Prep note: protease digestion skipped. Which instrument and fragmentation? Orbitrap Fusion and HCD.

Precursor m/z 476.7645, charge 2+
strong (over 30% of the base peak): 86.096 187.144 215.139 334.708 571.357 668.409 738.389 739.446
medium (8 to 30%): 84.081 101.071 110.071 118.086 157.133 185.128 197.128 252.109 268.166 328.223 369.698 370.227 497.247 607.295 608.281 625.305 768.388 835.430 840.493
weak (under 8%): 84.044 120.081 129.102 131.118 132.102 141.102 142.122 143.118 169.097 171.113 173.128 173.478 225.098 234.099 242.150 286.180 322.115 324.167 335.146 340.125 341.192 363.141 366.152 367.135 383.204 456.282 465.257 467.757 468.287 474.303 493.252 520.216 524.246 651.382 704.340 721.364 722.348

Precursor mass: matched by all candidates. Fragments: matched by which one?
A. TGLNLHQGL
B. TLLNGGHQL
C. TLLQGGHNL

Option C.

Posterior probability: 98%
Peaks accounted for:
86.096,Imm-L/I
187.144,a2
215.139,b2
738.389,y7
110.071,Imm-H
497.247,y5
625.305,y6
197.128,b2-H2O
369.698,y7²⁺
608.281,y6-NH3
101.071,Imm-Q
252.109,HN internal
328.223,b3
383.204,y3
467.757,p-H2O²⁺
84.044,Imm-Q-NH3
242.150,LQ internal
132.102,y1
456.282,b4
721.364,y7-NH3
366.152,GGHN internal
Probable co-eluting peptide: ALDSHPTIV, 2+, precursor 476.76. Ions: y1 118.086, b2 185.128, b5 524.246, b7 722.348, y7 768.388, b8 835.430